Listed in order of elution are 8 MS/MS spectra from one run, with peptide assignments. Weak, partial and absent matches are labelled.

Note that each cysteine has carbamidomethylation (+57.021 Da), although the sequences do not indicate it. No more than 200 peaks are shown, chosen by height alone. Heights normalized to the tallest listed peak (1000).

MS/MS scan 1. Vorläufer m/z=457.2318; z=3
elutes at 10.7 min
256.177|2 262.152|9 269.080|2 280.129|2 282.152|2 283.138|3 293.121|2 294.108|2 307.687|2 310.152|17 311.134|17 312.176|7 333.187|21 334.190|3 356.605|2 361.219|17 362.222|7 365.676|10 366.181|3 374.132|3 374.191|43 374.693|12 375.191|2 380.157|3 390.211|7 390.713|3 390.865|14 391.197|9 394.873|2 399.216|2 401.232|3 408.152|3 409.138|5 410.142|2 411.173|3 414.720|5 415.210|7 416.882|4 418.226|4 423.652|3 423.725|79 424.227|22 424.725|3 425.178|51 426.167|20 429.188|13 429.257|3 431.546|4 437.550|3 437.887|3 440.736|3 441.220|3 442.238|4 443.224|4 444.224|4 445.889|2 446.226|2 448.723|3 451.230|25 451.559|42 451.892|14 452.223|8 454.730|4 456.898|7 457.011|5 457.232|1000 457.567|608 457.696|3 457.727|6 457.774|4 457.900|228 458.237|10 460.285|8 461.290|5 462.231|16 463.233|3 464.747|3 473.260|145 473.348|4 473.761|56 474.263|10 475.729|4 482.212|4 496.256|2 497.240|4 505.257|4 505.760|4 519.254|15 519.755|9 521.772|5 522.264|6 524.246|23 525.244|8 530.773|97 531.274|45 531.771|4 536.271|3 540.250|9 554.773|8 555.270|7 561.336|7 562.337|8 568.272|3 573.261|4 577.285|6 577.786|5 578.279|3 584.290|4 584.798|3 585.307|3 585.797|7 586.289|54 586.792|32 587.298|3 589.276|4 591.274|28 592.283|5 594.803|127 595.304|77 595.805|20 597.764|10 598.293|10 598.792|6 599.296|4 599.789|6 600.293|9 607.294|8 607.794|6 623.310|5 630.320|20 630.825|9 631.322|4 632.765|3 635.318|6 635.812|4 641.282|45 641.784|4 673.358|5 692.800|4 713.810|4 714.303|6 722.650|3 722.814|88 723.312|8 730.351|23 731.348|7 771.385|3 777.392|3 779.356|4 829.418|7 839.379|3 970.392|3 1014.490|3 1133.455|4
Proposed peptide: no peptide assigned

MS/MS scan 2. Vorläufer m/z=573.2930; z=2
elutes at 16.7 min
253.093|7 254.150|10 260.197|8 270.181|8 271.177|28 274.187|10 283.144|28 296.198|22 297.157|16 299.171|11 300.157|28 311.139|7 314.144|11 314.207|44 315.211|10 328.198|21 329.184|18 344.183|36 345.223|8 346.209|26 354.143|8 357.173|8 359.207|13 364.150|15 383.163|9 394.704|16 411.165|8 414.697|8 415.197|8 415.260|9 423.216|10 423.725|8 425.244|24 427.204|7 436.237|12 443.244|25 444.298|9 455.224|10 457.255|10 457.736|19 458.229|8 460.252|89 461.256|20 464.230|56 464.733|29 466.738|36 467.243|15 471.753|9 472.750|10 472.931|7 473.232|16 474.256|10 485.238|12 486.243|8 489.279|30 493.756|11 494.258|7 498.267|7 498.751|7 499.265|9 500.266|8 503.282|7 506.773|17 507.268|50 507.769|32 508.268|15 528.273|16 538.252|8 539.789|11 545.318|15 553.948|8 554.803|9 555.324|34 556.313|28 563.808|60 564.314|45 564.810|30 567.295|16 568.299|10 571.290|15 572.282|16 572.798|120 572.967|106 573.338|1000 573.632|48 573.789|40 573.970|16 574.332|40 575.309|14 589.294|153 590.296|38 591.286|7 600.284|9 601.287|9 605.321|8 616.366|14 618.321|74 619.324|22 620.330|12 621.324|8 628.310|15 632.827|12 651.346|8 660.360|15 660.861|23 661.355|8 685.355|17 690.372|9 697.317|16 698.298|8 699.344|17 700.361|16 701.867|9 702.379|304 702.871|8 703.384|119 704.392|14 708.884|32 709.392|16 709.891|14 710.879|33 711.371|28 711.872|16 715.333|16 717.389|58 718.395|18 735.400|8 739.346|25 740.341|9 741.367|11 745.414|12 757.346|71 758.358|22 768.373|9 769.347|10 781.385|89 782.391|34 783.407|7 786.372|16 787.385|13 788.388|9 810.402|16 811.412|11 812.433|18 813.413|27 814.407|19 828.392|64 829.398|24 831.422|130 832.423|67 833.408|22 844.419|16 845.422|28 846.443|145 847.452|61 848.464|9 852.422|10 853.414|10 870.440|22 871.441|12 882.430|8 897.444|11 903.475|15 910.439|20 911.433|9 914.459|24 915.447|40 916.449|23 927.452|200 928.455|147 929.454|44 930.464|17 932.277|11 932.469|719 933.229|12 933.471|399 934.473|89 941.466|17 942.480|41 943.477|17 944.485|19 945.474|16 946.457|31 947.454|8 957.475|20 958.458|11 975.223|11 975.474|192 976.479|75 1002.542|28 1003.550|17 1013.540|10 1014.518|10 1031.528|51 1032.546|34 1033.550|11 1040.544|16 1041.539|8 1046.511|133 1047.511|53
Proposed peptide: VAEENRLDIS
Confidence: confident
Fragment assignments: 717.389 -> y_6; 846.443 -> y_7; 423.725 -> y_7^2; 975.474 -> y_8; 1046.511 -> y_9; 300.157 -> b_3; 699.344 -> b_6; 812.433 -> b_7; 927.452 -> b_8; 464.230 -> b_8^2; 1040.544 -> b_9; 700.361 -> y_6-NH3; 957.475 -> y_8-H2O; 958.458 -> y_8-NH3; 910.439 -> b_8-NH3; 455.224 -> b_8-H2O^2; 499.265 -> internal-NRLD; 464.733 -> b_8^2 M+1; 718.395 -> y_6 M+1; 847.452 -> y_7 M+1; 928.455 -> b_8 M+1; 929.454 -> b_8 M+2; 930.464 -> b_8 M+3; 976.479 -> y_8 M+1; 1041.539 -> b_9 M+1; 1047.511 -> y_9 M+1

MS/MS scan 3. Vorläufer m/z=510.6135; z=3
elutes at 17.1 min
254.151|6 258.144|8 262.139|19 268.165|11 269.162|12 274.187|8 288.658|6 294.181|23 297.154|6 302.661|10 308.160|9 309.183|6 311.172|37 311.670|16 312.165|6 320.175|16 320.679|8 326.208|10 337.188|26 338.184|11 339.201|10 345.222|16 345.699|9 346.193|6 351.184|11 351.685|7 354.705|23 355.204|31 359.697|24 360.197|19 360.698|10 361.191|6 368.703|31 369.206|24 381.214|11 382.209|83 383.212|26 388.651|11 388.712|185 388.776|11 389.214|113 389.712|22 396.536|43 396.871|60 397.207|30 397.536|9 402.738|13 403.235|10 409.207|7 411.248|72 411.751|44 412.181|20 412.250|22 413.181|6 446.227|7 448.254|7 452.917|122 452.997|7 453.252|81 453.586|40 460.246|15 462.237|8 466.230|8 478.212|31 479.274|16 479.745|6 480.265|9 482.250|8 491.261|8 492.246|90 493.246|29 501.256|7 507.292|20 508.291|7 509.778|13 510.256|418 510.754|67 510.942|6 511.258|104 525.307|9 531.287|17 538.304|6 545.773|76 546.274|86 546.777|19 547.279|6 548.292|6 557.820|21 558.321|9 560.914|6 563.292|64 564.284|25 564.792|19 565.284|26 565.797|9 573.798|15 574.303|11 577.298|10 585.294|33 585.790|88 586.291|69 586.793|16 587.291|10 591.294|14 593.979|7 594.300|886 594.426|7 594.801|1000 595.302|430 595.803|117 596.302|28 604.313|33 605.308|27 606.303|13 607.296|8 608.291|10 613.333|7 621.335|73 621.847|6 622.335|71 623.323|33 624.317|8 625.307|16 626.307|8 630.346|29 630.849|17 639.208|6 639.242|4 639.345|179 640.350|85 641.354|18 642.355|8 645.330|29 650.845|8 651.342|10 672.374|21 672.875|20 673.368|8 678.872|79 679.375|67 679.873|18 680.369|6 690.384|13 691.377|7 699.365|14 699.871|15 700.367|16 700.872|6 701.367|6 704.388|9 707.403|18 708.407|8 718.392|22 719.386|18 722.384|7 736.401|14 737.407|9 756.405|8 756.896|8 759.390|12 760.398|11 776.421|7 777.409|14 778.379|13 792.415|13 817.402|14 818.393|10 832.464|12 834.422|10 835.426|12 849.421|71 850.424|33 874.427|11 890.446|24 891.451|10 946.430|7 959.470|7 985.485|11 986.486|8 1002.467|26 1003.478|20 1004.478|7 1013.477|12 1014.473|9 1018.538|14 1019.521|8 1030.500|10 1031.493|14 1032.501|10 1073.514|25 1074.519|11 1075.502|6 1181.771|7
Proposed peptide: ATPLQKGELISEDK at M+1
Confidence: probable
Fragment assignments: 262.139 -> y_2; 478.212 -> y_4; 591.294 -> y_5; 704.388 -> y_6; 890.446 -> y_8; 1018.538 -> y_9; 573.798 -> y_10^2; 630.346 -> y_11^2; 678.872 -> y_12^2; 452.917 -> y_12^3; 501.256 -> y_9-NH3^2; 565.284 -> y_10-NH3^2; 621.335 -> y_11-H2O^2; 453.252 -> y_12^3 M+1; 453.586 -> y_12^3 M+2; 574.303 -> y_10^2 M+1; 630.849 -> y_11^2 M+1; 679.375 -> y_12^2 M+1; 679.873 -> y_12^2 M+2; 680.369 -> y_12^2 M+3; 891.451 -> y_8 M+1

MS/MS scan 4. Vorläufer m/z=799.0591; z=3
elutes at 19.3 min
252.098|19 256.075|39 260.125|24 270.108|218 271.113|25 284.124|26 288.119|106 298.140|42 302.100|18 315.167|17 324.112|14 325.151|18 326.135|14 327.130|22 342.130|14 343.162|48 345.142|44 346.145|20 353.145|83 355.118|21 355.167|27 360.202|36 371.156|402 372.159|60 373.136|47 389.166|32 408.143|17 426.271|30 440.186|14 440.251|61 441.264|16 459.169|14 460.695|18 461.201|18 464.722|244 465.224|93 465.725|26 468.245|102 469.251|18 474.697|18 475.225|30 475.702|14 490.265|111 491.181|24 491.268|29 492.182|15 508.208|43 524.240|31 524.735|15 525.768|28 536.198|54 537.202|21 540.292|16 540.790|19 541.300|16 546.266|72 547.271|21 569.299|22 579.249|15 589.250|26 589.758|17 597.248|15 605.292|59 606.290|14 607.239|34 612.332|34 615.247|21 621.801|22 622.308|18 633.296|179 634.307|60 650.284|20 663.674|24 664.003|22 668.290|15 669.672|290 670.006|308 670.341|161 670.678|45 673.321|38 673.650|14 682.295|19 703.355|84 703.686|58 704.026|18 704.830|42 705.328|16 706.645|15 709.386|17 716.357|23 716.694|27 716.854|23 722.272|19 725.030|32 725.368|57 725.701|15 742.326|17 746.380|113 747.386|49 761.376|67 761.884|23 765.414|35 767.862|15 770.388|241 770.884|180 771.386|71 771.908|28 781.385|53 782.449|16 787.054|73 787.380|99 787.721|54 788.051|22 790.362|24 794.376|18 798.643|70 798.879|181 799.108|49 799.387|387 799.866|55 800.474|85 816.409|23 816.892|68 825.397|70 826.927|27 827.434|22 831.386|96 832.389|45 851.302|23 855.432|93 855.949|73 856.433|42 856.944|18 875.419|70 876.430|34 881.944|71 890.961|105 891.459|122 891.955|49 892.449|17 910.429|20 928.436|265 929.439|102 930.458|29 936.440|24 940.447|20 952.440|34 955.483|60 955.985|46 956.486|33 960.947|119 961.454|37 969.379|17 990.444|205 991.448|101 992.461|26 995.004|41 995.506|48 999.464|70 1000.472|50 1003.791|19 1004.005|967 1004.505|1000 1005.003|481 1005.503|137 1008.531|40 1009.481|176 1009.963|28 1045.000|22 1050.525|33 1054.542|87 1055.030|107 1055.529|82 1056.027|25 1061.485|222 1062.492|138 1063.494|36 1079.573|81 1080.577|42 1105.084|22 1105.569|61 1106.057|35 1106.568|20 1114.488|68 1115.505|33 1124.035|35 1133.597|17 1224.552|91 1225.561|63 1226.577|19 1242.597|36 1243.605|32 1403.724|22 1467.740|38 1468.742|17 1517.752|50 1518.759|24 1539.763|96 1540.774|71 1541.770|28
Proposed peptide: DATTPEAGLPTVKDAPPEN(+0.98)GGAASK
Confidence: confident
Fragment assignments: 490.265 -> y_6; 605.292 -> y_7; 831.386 -> y_9; 928.436 -> y_10; 464.722 -> y_10^2; 999.464 -> y_11; 1114.488 -> y_12; 1242.597 -> y_13; 621.801 -> y_13^2; 1539.763 -> y_16; 770.388 -> y_16^2; 826.927 -> y_17^2; 855.432 -> y_18^2; 890.961 -> y_19^2; 955.483 -> y_20^2; 1004.005 -> y_21^2; 1054.542 -> y_22^2; 703.355 -> y_22^3; 288.119 -> b_3; 389.166 -> b_4; 1467.740 -> b_15; 910.429 -> y_10-H2O; 761.376 -> y_16-H2O^2; 881.944 -> y_19-H2O^2; 995.004 -> y_21-H2O^2; 270.108 -> b_3-H2O; 371.156 -> b_4-H2O; 597.248 -> b_6-H2O; 668.290 -> b_7-H2O; 725.368 -> b_15-H2O^2; 260.125 -> a_3; 284.124 -> internal-DAP; 298.140 -> internal-PEA; 302.100 -> internal-EN(+0.98)G; 315.167 -> internal-KDA; 342.130 -> internal-PEN(+0.98); 426.271 -> internal-PTVK; 468.245 -> internal-PEAGL; 541.300 -> internal-PTVKD; 612.332 -> internal-PTVKDA; 271.113 -> b_3-H2O M+1; 372.159 -> b_4-H2O M+1; 465.224 -> y_10^2 M+1; 465.725 -> y_10^2 M+2; 469.251 -> internal-PEAGL M+1; 491.268 -> y_6 M+1; 606.290 -> y_7 M+1; 622.308 -> y_13^2 M+1; 703.686 -> y_22^3 M+1; 704.026 -> y_22^3 M+2; 761.884 -> y_16-H2O^2 M+1; 770.884 -> y_16^2 M+1; 771.386 -> y_16^2 M+2; 827.434 -> y_17^2 M+1; 832.389 -> y_9 M+1; 891.459 -> y_19^2 M+1; 891.955 -> y_19^2 M+2; 892.449 -> y_19^2 M+3; 929.439 -> y_10 M+1; 955.985 -> y_20^2 M+1; 956.486 -> y_20^2 M+2; 995.506 -> y_21-H2O^2 M+1; 1000.472 -> y_11 M+1; 1004.505 -> y_21^2 M+1; 1005.003 -> y_21^2 M+2; 1005.503 -> y_21^2 M+3; 1243.605 -> y_13 M+1; 1468.742 -> b_15 M+1; 1540.774 -> y_16 M+1; 1541.770 -> y_16 M+2

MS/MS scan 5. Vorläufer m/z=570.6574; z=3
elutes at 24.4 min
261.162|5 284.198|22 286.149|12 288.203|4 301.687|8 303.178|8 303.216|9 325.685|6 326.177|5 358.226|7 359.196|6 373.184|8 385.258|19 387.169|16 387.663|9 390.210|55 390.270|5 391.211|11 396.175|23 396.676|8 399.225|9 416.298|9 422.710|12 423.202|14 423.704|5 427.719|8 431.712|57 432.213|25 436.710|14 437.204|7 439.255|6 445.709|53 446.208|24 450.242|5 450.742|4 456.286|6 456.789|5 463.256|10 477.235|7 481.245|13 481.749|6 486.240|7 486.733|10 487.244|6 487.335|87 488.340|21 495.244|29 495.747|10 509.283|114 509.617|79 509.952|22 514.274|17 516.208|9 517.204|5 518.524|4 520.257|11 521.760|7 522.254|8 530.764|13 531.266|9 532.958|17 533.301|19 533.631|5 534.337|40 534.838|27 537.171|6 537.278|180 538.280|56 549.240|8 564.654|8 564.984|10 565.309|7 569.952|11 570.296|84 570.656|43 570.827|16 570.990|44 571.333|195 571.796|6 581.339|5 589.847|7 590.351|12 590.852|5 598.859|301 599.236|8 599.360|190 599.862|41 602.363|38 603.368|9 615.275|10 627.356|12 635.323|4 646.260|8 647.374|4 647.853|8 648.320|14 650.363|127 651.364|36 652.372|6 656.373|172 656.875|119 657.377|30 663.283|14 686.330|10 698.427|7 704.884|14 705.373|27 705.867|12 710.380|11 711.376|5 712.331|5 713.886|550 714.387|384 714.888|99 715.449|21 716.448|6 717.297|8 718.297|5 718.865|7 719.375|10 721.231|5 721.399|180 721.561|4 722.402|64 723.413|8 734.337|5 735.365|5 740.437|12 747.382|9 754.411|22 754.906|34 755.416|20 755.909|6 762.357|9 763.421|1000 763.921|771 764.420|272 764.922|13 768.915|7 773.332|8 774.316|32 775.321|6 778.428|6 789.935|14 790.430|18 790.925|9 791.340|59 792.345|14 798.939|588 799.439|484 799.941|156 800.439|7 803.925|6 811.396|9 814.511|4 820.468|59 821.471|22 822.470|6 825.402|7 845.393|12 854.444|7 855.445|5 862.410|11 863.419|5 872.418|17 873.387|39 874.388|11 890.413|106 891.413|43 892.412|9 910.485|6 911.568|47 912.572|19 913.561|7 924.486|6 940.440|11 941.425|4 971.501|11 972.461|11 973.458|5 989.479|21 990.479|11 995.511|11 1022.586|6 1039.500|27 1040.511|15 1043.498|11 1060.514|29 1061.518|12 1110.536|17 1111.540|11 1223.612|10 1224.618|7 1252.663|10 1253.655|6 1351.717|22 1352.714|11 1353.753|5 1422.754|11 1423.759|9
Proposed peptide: LAVDDERPVLDAIKR
Confidence: confident
Fragment assignments: 303.216 -> y_2; 416.298 -> y_3; 487.335 -> y_4; 602.363 -> y_5; 301.687 -> y_5^2; 715.449 -> y_6; 358.226 -> y_6^2; 814.511 -> y_7; 911.568 -> y_8; 456.286 -> y_8^2; 534.337 -> y_9^2; 598.859 -> y_10^2; 656.373 -> y_11^2; 713.886 -> y_12^2; 763.421 -> y_13^2; 509.283 -> y_13^3; 798.939 -> y_14^2; 532.958 -> y_14^3; 284.198 -> b_3; 399.225 -> b_4; 995.511 -> b_9; 698.427 -> y_6-NH3; 590.351 -> y_10-NH3^2; 647.374 -> y_11-H2O^2; 647.853 -> y_11-NH3^2; 704.884 -> y_12-H2O^2; 705.373 -> y_12-NH3^2; 754.411 -> y_13-H2O^2; 754.906 -> y_13-NH3^2; 789.935 -> y_14-H2O^2; 790.430 -> y_14-NH3^2; 564.654 -> precursor-H2O^3; 564.984 -> precursor-NH3^3; 570.656 -> precursor^3; 286.149 -> internal-ER; 516.208 -> internal-DDER; 456.789 -> y_8^2 M+1; 488.340 -> y_4 M+1; 509.617 -> y_13^3 M+1; 509.952 -> y_13^3 M+2; 534.838 -> y_9^2 M+1; 570.990 -> precursor^3 M+1; 590.852 -> y_10-NH3^2 M+1; 599.360 -> y_10^2 M+1; 599.862 -> y_10^2 M+2; 603.368 -> y_5 M+1; 656.875 -> y_11^2 M+1; 657.377 -> y_11^2 M+2; 714.387 -> y_12^2 M+1; 714.888 -> y_12^2 M+2; 716.448 -> y_6 M+1; 763.921 -> y_13^2 M+1; 764.420 -> y_13^2 M+2; 764.922 -> y_13^2 M+3; 790.925 -> y_14-NH3^2 M+1; 799.439 -> y_14^2 M+1; 799.941 -> y_14^2 M+2; 800.439 -> y_14^2 M+3; 912.572 -> y_8 M+1

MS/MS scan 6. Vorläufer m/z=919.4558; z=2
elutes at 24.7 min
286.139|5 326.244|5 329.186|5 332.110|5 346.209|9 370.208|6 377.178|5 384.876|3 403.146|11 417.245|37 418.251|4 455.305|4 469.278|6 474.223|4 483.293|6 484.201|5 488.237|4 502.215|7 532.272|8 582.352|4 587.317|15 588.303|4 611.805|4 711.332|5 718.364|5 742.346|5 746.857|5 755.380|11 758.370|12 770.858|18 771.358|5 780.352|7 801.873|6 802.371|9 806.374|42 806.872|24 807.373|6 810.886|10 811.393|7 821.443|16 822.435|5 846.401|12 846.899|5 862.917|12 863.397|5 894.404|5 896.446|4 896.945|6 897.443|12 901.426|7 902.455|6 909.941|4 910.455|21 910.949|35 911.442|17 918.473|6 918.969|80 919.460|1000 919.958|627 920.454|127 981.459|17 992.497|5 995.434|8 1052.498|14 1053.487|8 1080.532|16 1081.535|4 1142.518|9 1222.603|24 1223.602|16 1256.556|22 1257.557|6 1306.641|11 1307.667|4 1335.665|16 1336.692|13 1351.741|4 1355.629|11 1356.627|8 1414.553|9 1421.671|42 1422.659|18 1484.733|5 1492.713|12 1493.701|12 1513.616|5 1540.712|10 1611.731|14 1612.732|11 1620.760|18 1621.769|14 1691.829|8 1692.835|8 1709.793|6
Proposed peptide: LLAGGAVNFTNPEDAQAK with a sodium ion in place of a proton (+21.982 Da) (unlocalised)
Confidence: probable
Fragment assignments: 346.209 -> y_3; 417.245 -> y_4; 532.272 -> y_5; 780.352 -> y_7; 894.404 -> y_8; 995.434 -> y_9; 1142.518 -> y_10; 1256.556 -> y_11; 1355.629 -> y_12; 742.346 -> y_14^2; 1540.712 -> y_15; 770.858 -> y_15^2; 1611.731 -> y_16; 806.374 -> y_16^2; 862.917 -> y_17^2; 483.293 -> b_6; 582.352 -> b_7; 1306.641 -> b_13; 1421.671 -> b_14; 1492.713 -> b_15; 1620.760 -> b_16; 1691.829 -> b_17; 329.186 -> y_3-NH3; 910.455 -> precursor-H2O^2; 910.949 -> precursor-NH3^2; 919.460 -> precursor^2; 418.251 -> y_4 M+1; 771.358 -> y_15^2 M+1; 806.872 -> y_16^2 M+1; 807.373 -> y_16^2 M+2; 919.958 -> precursor^2 M+1; 920.454 -> precursor^2 M+2; 1257.557 -> y_11 M+1; 1356.627 -> y_12 M+1; 1612.732 -> y_16 M+1; 1621.769 -> b_16 M+1; 1692.835 -> b_17 M+1

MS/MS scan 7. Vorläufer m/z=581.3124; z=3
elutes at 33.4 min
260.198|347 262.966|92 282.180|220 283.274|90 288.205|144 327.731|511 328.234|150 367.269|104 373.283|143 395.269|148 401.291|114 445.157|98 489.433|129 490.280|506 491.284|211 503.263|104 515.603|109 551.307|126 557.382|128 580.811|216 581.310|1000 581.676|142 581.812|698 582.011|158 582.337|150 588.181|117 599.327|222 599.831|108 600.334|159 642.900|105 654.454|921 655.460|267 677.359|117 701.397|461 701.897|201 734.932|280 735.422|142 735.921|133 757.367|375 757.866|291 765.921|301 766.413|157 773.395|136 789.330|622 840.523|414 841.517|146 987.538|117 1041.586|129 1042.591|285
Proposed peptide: ALEGDTSDIGEPAILKL
Confidence: probable
Fragment assignments: 260.198 -> y_2; 373.283 -> y_3; 654.454 -> y_6; 327.731 -> y_6^2; 840.523 -> y_8; 789.330 -> b_8; 282.180 -> internal-PAI; 395.269 -> internal-PAIL; 328.234 -> y_6^2 M+1; 655.460 -> y_6 M+1

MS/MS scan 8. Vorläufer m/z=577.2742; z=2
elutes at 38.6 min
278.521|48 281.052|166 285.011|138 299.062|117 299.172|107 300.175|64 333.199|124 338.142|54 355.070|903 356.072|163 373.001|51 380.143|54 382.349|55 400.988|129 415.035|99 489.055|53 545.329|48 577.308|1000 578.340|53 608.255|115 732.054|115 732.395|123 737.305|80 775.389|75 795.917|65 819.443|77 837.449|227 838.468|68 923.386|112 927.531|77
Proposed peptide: YTDLDEWVL
Confidence: likely
Fragment assignments: 380.143 -> b_3; 608.255 -> b_5; 737.305 -> b_6; 923.386 -> b_7

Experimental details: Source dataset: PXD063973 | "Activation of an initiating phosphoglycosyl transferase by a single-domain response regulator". This sample is of Myxococcus xanthus DK 1622 origin. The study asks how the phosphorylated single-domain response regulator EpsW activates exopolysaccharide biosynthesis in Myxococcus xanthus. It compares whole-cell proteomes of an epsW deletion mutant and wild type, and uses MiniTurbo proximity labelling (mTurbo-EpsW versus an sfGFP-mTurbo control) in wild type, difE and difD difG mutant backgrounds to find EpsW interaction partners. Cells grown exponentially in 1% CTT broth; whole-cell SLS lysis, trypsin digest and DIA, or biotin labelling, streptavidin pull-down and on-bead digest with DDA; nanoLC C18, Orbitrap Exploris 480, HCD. Sample details: strain: DK1622 background; material: cells. The proteins had been digested by trypsin. Spectra were acquired by HCD fragmentation; the instrument was Orbitrap Exploris 480.